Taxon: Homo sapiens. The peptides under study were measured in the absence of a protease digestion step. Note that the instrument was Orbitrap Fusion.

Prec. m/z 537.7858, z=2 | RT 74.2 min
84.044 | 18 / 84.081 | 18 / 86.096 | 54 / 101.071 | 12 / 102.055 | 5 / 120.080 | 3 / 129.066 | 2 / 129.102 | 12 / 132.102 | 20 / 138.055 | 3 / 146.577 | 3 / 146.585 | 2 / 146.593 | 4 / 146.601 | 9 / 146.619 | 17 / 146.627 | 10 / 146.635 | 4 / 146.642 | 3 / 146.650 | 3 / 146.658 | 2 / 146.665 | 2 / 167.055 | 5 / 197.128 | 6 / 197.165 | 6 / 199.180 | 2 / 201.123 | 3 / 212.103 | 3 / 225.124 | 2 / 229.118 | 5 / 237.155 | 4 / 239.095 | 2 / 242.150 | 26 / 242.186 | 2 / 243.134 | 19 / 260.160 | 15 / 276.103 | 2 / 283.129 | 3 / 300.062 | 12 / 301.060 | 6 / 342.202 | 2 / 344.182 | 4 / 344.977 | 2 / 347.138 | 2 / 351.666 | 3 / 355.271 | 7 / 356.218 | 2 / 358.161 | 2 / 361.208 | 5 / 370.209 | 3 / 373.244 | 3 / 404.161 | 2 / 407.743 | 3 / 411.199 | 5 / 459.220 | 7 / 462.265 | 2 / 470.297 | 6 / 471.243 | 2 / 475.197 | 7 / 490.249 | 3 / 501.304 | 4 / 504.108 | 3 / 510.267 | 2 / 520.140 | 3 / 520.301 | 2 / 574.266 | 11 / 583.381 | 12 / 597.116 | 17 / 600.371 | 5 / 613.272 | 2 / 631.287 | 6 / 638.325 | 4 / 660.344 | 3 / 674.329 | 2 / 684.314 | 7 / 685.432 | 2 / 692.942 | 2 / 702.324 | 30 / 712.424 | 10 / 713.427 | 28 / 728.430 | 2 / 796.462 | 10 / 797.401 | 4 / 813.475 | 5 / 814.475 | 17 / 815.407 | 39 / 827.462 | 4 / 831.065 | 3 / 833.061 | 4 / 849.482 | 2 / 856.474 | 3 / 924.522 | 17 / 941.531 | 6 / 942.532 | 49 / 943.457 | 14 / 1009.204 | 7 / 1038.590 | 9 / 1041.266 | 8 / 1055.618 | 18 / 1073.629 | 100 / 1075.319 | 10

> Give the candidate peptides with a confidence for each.
AM[Oxidation]GAGAVGALQL
Certainty: 0.99

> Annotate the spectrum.
86.10 → imm(L/I)
815.41 → b10
702.32 → b9
242.15 → y2-H2O
132.10 → y1
243.13 → y2-NH3
84.04 → imm(Q-NH3)
260.16 → y2
101.07 → imm(Q)
574.27 → b7
684.31 → b9-H2O
475.20 → b6
631.29 → b8
600.37 → y6
411.20 → b6-CH4SO
501.30 → y5
638.33 → b9-CH4SO
797.40 → b10-H2O
373.24 → y3
370.21 → internal GALQ
212.10 → b3-CH4SO
613.27 → b8-H2O
674.33 → a9
728.43 → y8
347.14 → b4
404.16 → b5
510.27 → b7-CH4SO
276.10 → b3
356.22 → y3-NH3
Likely interfering peptide: KILDLETQL (2+, m/z 536.82): b2 242.19, b3 355.27, y3 361.21, b4 470.30, y4 490.25, b5 583.38, b6 712.42, b7 813.48, b8 941.53